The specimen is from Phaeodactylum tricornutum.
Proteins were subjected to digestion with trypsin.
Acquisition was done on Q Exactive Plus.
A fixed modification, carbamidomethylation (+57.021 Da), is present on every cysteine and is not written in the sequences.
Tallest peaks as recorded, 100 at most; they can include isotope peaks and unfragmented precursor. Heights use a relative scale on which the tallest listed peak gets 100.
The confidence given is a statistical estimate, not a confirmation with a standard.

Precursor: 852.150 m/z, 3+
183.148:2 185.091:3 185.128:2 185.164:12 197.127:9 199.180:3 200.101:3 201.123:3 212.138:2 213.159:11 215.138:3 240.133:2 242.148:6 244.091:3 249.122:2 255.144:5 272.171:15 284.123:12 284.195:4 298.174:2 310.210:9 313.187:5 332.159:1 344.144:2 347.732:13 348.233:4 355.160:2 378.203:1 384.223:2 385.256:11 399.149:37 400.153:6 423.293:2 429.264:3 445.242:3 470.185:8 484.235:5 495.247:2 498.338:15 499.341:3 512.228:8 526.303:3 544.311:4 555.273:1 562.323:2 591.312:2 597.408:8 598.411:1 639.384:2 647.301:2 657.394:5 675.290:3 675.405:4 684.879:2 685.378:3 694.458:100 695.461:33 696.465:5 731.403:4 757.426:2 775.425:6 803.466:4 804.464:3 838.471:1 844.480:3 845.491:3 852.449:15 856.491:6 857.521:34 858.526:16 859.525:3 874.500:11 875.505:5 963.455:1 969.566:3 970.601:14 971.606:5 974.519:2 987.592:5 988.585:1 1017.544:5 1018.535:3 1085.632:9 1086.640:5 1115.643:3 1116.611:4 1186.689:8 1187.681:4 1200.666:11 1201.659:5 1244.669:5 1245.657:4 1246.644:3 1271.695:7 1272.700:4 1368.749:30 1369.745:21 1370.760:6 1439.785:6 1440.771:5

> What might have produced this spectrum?
VLFTTLQALQAPADDLYPVLLPR
Assignment confidence: confident
Close rivals: nothing close

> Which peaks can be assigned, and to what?
int AL (185.128), a2 (185.164), int PV (197.127), int QA (200.101), b2 (213.159), int TL (215.138), int APA (240.133), int LQ (242.148), int FT (249.122), y2-NH3 (255.144), y2 (272.171), int PAD (284.123), int PVL (310.210), int LQA (313.187), int DDL (344.144), y6^2+ (347.732), y6^2+ 13C (348.233), int APAD (355.160), int ALQA (384.223), y3 (385.256), int PADD (399.149), int PADD 13C (400.153), int PVLL (423.293), y7^2+ (429.264), y4 (498.338), y4 13C (499.341), b5-H2O (544.311), b5 (562.323), y5 (597.408), y5 13C (598.411), b6-H2O (657.394), b6 (675.405), y12^2+ (684.879), y12^2+ 13C (685.378), y6 (694.458), y6 13C (695.461), y6 13C2 (696.465), y14-H2O^2+ (775.425), b7 (803.466), b7 13C (804.464), b8-H2O (856.491), y7 (857.521), y7 13C (858.526), y7 13C2 (859.525), b8 (874.500), b8 13C (875.505), b9-H2O (969.566), y8 (970.601), y8 13C (971.606), b9 (987.592), y9 (1085.632), y9 13C (1086.640), b10 (1115.643), b11 (1186.689), y10 (1200.666), y10 13C (1201.659), y11 (1271.695), y11 13C (1272.700), y12 (1368.749), y12 13C (1369.745), y12 13C2 (1370.760), y13 (1439.785)

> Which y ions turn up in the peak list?
y2, y3, y4, y5, y6, y7, y8, y9, y10, y11, y12 and y13.

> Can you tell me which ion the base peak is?
Peak at m/z 694.458, assigned y6: the last 6 residues (PVLLPR), charge 1+.